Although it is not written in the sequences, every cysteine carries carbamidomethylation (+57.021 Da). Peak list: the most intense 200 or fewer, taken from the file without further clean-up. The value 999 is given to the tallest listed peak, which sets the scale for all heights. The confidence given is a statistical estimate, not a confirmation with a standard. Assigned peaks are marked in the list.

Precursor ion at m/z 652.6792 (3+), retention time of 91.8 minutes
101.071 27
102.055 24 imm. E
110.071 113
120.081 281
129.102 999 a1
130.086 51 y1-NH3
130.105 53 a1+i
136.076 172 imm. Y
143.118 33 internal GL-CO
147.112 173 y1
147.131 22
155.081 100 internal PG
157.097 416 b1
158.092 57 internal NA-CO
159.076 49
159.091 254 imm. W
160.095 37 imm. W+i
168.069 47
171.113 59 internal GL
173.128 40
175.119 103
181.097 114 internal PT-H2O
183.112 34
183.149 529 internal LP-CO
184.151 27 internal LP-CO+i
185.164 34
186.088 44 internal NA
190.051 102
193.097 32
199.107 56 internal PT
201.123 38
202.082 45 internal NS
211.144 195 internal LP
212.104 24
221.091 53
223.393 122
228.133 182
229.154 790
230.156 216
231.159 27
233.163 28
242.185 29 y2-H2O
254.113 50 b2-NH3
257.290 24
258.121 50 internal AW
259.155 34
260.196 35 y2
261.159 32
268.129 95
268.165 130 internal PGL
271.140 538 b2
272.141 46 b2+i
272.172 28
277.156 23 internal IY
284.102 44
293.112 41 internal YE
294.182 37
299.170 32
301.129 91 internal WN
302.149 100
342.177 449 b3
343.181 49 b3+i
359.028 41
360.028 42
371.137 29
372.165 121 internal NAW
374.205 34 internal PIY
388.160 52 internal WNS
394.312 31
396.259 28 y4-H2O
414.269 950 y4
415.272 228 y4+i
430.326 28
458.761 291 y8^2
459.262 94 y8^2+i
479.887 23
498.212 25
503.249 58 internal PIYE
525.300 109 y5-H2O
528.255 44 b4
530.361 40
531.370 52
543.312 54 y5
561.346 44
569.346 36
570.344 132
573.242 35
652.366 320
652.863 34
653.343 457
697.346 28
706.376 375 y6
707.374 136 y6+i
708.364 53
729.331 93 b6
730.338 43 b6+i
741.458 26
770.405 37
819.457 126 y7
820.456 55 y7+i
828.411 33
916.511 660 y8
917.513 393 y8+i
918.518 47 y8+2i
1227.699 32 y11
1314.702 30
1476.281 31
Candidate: (carb)-INAWNSPTLPIYEPGLK (99%)
Elemental formula: C91H138N22O26; Theoretical neutral mass: 1955.0153 Da; Intensity explained: 67%; Protein: UDP-glucose 6-dehydrogenase (UGDH, O60701); Residues: 42-58; Protein's organism: Homo sapiens; Observed mass: 1955.016 Da; Order taken from the database: N5-S6, P7-L9, P14-G15

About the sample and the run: The sample analysed here came from Homo sapiens. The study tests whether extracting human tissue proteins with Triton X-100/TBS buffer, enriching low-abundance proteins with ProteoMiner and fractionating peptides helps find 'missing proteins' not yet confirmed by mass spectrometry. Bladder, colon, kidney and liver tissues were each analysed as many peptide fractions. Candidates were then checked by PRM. The sample: material: liver tissue; method: LC-MS/MS, Q Exactive HF. The protein sample was treated with trypsin for digestion. How were the ions fragmented? By HCD.